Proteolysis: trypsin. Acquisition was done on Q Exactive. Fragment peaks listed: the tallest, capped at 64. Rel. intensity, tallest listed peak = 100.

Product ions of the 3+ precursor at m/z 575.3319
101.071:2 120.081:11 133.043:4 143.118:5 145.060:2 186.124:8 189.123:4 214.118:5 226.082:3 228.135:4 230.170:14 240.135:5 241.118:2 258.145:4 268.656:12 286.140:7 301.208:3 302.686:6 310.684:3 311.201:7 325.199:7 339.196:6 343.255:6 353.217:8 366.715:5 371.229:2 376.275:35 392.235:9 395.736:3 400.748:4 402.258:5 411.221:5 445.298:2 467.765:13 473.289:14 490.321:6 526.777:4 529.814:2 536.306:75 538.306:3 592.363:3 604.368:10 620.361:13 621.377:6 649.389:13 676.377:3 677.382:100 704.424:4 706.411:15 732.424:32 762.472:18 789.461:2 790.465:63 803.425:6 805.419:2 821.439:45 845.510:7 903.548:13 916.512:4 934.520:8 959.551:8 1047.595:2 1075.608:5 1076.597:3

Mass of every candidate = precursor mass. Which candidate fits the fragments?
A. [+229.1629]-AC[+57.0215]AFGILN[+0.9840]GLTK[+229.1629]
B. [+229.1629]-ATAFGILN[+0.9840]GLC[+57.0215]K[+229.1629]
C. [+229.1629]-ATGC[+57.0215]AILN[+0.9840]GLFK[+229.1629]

Answer: B ([+229.1629]-ATAFGILN[+0.9840]GLC[+57.0215]K[+229.1629]). b and y ions matched in the spectrum: 2 for A, 17 for B and 5 for C.

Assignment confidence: secure, 99%
Peak labels:
120.081 imm(F)
133.043 imm(C(cam))
230.170 cleaved tag
268.656 y2 2+
286.140 internal LN[+0.9840]G
301.208 b1
325.199 y3 2+
376.275 y1
402.258 b2
411.221 y5 2+
445.298 a3
467.765 y6 2+
473.289 b3
536.306 y2
592.363 a4
620.361 b4
649.389 y3
677.382 b5
706.411 y4
762.472 a6
790.465 b6
821.439 y5
903.548 b7
934.520 y6